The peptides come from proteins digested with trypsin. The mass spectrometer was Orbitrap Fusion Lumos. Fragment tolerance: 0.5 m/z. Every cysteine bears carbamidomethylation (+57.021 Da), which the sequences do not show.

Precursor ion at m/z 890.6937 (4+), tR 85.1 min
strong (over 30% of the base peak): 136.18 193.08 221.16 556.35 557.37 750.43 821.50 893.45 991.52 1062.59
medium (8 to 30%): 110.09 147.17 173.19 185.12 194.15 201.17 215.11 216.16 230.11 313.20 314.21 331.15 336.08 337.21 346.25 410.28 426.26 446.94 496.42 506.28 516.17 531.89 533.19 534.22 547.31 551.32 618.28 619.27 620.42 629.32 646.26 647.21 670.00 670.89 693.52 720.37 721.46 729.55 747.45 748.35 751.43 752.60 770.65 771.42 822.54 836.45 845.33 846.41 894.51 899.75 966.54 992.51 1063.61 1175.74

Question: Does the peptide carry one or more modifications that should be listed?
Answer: Yep: oxidation on M17.

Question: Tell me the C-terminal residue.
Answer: Lysine (K)

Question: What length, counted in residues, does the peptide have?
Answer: 33 amino acid residues.

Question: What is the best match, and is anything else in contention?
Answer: GYDNTLTVYTTRPDTFM[Oxidation]GATYLAVAAGHPLAQK
Probability correct: 99%
Next best: nothing close

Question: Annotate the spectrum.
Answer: H immonium = 110.09; Y immonium = 136.18; y(1) = 147.17; a(2) = 193.08; b(2) = 221.16; b(3) = 336.08; y(3) = 346.25; y(9)++ = 446.94; y(10)++ = 496.42; y(11)++ = 531.89; b(5)-H2O = 533.19; b(5)-NH3 = 534.22; b(5) = 551.32; y(5) = 556.35; y(5) 13C = 557.37; y(13)++ = 670.00; y(6) or b(12)++ = 693.52; b(7)-NH3 = 748.35; y(7) = 750.43; y(7) 13C = 751.43; y(8) = 821.50; y(8) 13C = 822.54; a(8) = 836.45; y(25)+++ = 899.75; y(27)+++ = 966.54; y(10) = 991.52; y(10) 13C = 992.51; y(11) = 1062.59; y(11) 13C = 1063.61; y(12) = 1175.74

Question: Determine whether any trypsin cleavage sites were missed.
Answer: None.

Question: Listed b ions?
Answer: b2, b3 and b5.